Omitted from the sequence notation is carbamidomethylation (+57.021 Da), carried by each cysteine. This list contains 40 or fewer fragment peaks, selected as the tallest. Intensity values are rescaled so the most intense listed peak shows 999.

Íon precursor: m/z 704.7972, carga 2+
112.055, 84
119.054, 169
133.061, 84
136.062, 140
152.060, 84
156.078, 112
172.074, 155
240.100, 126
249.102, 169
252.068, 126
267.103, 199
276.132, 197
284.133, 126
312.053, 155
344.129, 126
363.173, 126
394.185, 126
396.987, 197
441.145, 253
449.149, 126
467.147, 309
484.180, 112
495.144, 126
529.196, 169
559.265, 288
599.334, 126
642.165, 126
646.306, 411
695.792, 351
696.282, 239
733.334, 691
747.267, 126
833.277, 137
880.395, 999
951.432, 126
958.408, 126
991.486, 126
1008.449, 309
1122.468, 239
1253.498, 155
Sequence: NGDNGAFSSFQQH
Probability correct: 99%
PTMs: none
Formula: C59H81N19O22
Theoretical neutral mass: 1407.5804 Da
Precursor mass error: -0.4 ppm
Explained intensity: 58%
Bond coverage: 9 of 12
Explained peaks: 156.078: y1; 172.074: b2; 276.132: int FQ; 284.133: y2; 394.185: y3-H2O; 441.145: b5-NH3; 529.196: b6; 559.265: y4; 646.306: y5; 695.792: precursor-H2O^2+; 696.282: precursor-NH3^2+; 733.334: y6; 880.395: y7; 951.432: y8; 1008.449: y9; 1253.498: b12

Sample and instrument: The sample comes from Arabidopsis thaliana. The peptides result from digestion with trypsin. Acquisition was done on TripleTOF 5600.